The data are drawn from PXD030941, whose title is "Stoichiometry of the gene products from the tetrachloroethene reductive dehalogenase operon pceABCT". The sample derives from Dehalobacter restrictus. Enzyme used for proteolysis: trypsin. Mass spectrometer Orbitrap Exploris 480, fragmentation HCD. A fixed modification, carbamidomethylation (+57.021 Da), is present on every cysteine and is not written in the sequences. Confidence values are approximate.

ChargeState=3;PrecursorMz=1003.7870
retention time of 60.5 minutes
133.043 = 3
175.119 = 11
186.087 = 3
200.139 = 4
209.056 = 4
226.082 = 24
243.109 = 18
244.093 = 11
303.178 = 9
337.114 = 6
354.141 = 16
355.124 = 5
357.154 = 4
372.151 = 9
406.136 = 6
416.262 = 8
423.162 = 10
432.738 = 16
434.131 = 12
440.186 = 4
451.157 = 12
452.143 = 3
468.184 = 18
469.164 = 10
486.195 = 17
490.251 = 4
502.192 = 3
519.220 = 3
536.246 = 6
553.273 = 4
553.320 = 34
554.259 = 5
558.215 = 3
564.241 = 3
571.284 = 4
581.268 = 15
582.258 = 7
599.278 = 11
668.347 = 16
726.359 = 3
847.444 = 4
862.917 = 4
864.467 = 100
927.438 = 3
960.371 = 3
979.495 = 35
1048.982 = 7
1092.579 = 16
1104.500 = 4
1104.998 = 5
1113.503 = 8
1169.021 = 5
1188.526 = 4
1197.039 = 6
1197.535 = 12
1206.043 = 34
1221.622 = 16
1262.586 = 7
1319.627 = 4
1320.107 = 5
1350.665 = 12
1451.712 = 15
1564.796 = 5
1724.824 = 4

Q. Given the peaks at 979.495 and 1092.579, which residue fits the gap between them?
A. The separation is 113.084, consistent with leucine or isoleucine (L/I) at residue mass 113.084.

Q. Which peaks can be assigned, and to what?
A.
y1 +R 175.119
y2 +Q 303.178
y3 +L 416.262
y4 +H 553.320
y5 +D 668.347
y7 +PV 864.467
y7++ 432.738
y8 +D 979.495
y8++ 490.251
y9 +I 1092.579
y10 +E 1221.622
y11 +E 1350.665
y12 +T 1451.712
y12++ 726.359
y13 +L 1564.796
y14 +C 1724.824
y14++ 862.917
y15++ +E 927.438
y17++ +NE 1048.982
y18++ +E 1113.503
y20++ +GQ 1206.043
y21++ +I 1262.586
b2 +EN 244.093
b3 +Q 372.151
b4 +N 486.195
b5 +I 599.278
y7-NH3 847.444
y18-H2O++ 1104.500
y18-NH3++ 1104.998
y19-NH3++ 1169.021
y20-H2O++ 1197.039
y20-NH3++ 1197.535
b2-H2O 226.082
b3-H2O 354.141
b3-NH3 355.124
b4-H2O 468.184
b4-NH3 469.164
b5-H2O 581.268
b5-NH3 582.258
a5 571.284
internal GQ 186.087
internal NQ 243.109
internal NQN 357.154
imm C(cam) 133.043

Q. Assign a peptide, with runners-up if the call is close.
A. ENQNIGQENEECLTEEIDPVDHLQR (99%)

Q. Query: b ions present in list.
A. b2, b3, b4 and b5.